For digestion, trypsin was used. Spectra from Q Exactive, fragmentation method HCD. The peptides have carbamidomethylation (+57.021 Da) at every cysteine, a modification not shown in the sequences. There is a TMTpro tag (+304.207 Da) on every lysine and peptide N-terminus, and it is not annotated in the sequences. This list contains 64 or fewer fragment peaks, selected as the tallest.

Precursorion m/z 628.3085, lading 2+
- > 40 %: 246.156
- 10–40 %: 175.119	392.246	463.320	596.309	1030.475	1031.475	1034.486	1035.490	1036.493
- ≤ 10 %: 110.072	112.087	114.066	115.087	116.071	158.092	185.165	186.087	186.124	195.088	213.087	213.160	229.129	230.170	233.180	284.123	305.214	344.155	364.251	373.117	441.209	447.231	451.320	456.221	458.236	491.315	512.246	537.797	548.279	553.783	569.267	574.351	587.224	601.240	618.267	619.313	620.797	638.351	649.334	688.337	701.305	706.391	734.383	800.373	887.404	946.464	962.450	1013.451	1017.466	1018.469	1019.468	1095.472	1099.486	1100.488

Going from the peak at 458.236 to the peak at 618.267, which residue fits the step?
The residue mass of cysteine (C) with carbamidomethylation is 160.031, which matches the gap of 160.031.

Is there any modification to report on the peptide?
Modified: yes (oxidation on M3).

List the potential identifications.
SVM(ox)CPDAR
Match probability: 0.99
Lower-ranked matches: none

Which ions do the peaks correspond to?
y1 (175.119), y2 (246.156), y4 (458.236), y5 (618.267), b1 (392.246), b2 (491.315), b3 (638.351), y1-NH3 (158.092), y2-NH3 (229.129), y3-NH3 (344.155), y4-NH3 (441.209), y5-NH3 (601.240), y6-CH4SO (701.305), y7-CH4SO (800.373), b3-CH4SO (574.351), b4-CH4SO (734.383), b6-CH4SO (946.464), a1 (364.251), a2 (463.320), parent-CH4SO++ (596.309), int(PD) (213.087), int(PDA) (284.123), int(CPD) (373.117), immonium R-NH3 (112.087), cleaved tag (305.214)

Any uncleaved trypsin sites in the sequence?
Count: 0.

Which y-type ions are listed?
y1, y2, y4 and y5.